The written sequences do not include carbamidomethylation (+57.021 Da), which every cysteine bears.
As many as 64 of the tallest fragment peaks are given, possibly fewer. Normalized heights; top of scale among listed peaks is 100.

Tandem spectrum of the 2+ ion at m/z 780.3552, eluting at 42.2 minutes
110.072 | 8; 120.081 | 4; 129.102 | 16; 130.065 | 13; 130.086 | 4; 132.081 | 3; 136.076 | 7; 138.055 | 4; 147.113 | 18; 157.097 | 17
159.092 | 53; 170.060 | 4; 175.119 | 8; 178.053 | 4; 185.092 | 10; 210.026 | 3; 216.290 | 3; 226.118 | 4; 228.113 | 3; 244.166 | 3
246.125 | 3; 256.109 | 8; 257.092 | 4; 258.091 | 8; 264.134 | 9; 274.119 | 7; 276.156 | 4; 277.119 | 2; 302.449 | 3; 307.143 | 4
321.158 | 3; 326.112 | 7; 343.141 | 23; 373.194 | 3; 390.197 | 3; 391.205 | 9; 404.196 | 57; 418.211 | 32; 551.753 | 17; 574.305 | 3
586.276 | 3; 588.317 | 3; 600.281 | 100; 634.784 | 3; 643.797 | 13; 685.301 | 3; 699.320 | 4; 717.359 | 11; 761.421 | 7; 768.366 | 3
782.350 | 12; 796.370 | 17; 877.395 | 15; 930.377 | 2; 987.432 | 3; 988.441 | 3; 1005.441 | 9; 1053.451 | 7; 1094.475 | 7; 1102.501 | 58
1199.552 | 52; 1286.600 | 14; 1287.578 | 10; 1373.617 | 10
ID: WSSPPQCE[+14.0157]GLPCK
How sure: fair
Measured neutral mass: 1558.696 Da
Identified fragments:
129.102,y(1)-H2O
130.086,y(1)-NH3
147.113,y(1)
157.097,internal SP-CO
159.092,immonium W
185.092,internal SP
226.118,internal PQ
246.125,a(2)
256.109,b(2)-H2O
258.091,internal PC
274.119,b(2)
307.143,y(2)
343.141,b(3)-H2O
404.196,y(3)
551.753,y(9)++
574.305,y(5)
600.281,y(10)++
643.797,y(11)++
717.359,y(6)
877.395,y(7)
987.432,y(8)-H2O
988.441,y(8)-H2O 13C
1005.441,y(8)
1102.501,y(9)
1199.552,y(10)
1373.617,y(12)

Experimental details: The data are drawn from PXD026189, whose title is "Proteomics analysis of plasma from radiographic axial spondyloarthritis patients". Sampled organism(s): Homo sapiens. Recorded for this sample: material: depleted plasma; treatment: adalimumab; clinical group: axial spondyloarthritis, non-responder. The proteins had been digested by trypsin. Acquisition was done on Q Exactive HF.